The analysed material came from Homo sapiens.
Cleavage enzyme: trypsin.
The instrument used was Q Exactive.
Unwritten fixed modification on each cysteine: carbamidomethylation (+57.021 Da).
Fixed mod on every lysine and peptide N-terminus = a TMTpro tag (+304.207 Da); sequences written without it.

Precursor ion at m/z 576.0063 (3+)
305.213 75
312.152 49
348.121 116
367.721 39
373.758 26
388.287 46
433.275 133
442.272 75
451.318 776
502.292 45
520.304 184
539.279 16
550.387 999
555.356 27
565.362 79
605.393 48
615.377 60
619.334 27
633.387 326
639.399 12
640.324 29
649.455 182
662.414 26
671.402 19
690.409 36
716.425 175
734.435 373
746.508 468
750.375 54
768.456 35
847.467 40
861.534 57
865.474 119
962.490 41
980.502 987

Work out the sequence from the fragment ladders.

Taking the precursor at m/z 576.0063 with its charge of 3+, we get a neutral mass of 1724.997 Da.

y series (read from the C-terminus; start 19.018, water plus a proton):
y1 451.318: +432.300 = K(+304.21)
y2 550.387: +99.069 = V
y3 649.455: +99.068 = V
y4 746.508: +97.053 = P
y5 861.534: +115.026 = D
Difference between MH+ and the last y ion: 864.47 = a gap (residues unknown)

b ladder from the N-terminus, baseline proton = 1.007:
b1 433.275: +432.268 = Q with the terminal +304.21
b2 520.304: +87.029 = S
b3 633.387: +113.083 = L/I
b4 734.435: +101.048 = T
b5 865.474: +131.039 = M
b6 980.502: +115.028 = D

The peptide matched here is QSLTMDPVVK; its mass is calculated as 1724.999 Da. The mass differences alone cannot distinguish L from I.

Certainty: firm
Marked peaks: 451.318 -> y1; 550.387 -> y2; 649.455 -> y3; 746.508 -> y4; 373.758 -> y4^2; 861.534 -> y5; 433.275 -> b1; 520.304 -> b2; 633.387 -> b3; 734.435 -> b4; 865.474 -> b5; 980.502 -> b6; 502.292 -> b2-H2O; 615.377 -> b3-H2O; 716.425 -> b4-H2O; 847.467 -> b5-H2O; 962.490 -> b6-H2O; 605.393 -> a3; 312.152 -> int. DPV; 348.121 -> int. TMD; 305.213 -> tag ion
Probably mixed in: EANMPLPGYK, charge 3, m/z 576.66; its peaks: 619.334 -> b3; 671.402 -> y3; 750.375 -> b4; 768.456 -> y4